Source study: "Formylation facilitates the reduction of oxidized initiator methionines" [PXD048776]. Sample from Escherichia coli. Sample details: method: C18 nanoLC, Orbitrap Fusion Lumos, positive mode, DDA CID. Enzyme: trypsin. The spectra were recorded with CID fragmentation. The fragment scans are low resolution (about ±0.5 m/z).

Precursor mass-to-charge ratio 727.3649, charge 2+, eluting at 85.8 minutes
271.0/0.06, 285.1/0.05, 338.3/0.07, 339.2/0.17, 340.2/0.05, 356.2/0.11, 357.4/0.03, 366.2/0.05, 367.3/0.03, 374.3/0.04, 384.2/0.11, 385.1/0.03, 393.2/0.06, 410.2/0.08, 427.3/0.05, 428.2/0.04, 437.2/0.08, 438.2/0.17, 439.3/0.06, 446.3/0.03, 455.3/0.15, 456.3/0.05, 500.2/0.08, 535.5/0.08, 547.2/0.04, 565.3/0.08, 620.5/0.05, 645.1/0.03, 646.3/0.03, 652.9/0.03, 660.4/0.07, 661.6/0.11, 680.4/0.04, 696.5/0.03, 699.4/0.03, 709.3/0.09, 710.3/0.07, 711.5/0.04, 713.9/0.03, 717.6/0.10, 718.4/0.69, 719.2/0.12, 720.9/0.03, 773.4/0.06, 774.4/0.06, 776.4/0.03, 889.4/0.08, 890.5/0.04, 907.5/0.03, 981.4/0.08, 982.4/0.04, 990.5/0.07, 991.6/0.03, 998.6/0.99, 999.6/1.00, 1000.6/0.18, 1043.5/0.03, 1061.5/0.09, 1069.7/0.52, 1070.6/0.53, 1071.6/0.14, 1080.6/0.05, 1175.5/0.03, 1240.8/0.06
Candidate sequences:
1) FLIVTDEATANM[+15.9949]L - 75%
Precursor neutral mass: 1452.715 Da
Identified fragments: 356.2 = b3-H2O, 357.4 = b3-H2O iso1, 374.3 = b3, 393.2 = y3, 446.3 = y4-H2O, 455.3 = b4-H2O, 456.3 = b4-H2O iso1, 547.2 = y5-H2O, 565.3 = y5, 718.4 = p-H2O^2+, 889.4 = b8, 890.5 = b8 iso1, 981.4 = y9, 982.4 = y9 iso1, 990.5 = b9, 991.6 = b9 iso1, 1043.5 = b10-H2O, 1061.5 = b10, 1080.6 = y10